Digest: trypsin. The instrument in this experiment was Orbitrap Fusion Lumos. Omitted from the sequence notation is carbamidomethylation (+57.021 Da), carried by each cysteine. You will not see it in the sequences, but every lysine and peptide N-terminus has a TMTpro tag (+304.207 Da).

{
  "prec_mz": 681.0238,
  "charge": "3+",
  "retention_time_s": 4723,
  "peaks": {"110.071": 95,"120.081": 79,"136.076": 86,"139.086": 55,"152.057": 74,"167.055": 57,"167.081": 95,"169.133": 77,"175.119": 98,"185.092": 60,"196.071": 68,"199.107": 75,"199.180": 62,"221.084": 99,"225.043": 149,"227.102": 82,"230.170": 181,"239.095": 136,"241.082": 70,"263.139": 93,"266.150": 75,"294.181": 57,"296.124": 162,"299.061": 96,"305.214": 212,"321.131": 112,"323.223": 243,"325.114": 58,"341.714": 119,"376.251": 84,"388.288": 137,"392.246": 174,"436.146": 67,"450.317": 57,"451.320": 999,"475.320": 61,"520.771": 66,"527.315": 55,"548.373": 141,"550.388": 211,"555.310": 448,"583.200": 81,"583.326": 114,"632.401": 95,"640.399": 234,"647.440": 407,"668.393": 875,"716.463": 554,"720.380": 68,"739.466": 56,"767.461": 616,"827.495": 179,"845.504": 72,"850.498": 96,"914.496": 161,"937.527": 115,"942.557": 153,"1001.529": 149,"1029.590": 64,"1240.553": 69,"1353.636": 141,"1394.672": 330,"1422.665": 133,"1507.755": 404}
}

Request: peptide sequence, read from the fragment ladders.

Precursor m/z = 681.0238, charge = 3+, neutral mass = 2040.050 Da.

y series from the C-terminal end, starting value H2O + H+ (19.018):
y1 451.320: +432.302 = K(+304.21)
y2 550.388: +99.068 = V
y3 647.440: +97.052 = P
What is left from the last y ion to MH+: 1393.62 = a gap of unknown composition

b ladder (N-terminus first), start = proton (1.007):
b1 392.246: +391.239 = S with the terminal +304.21
b2 555.310: +163.064 = Y
b3 668.393: +113.083 = L/I
b4 767.461: +99.068 = V
b5 914.496: +147.035 = M(+15.99)
b6 1001.529: +87.033 = S

Between the cleavages of b 1001.529 and y 647.440, by the precursor mass: 393.10 = a gap of unknown composition

Partial sequence: SYLVM[Oxidation]S[393.10 Da]PVK. L is written for L/I.

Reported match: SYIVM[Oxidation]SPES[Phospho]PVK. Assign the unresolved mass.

The gap of 393.10 is PES[Phospho], calculated 393.094.
Total: 2040.050 Da calculated, 2040.050 Da from the precursor.

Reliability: 0.99
Fragment ions:
  136.076 imm. Y
  167.081 internal SP-18
  185.092 internal SP
  199.107 internal PE-28
  227.102 internal PE
  305.214 cleaved tag
  392.246 b1
  451.320 y1
  520.771 y6(2+)
  527.315 a2
  550.388 y2
  555.310 b2
  640.399 a3
  647.440 y3
  668.393 b3
  716.463 y4-98
  739.466 a4
  767.461 b4
  845.504 y5-98
  850.498 b5-64
  914.496 b5
  937.527 b6-64
  942.557 y6-98
  1001.529 b6
  1029.590 y7-98